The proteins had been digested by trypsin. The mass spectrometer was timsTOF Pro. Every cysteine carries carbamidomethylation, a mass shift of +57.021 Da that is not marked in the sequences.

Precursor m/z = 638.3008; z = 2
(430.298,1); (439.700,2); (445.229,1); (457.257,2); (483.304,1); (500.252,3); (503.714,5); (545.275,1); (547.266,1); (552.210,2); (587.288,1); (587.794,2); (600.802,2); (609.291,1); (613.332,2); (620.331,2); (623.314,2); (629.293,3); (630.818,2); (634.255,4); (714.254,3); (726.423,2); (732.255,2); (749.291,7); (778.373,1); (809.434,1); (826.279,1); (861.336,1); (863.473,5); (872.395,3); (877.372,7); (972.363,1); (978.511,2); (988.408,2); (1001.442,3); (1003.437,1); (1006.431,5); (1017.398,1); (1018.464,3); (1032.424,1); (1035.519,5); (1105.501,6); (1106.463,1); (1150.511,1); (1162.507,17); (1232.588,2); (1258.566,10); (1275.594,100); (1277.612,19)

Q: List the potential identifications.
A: LGVEKDDDEQK - almost certain

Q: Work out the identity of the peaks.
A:
1275.594 prec
1162.507 y(10)
749.291 y(6)
877.372 y(7)
1105.501 y(9)
1006.431 y(8)
503.714 y(8)^2
634.255 y(5)
1001.442 b(9)
629.293 prec-H2O^2
872.395 b(8)
988.408 y(8)-H2O
732.255 y(6)-NH3

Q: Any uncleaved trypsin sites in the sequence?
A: The count is 1, after K5.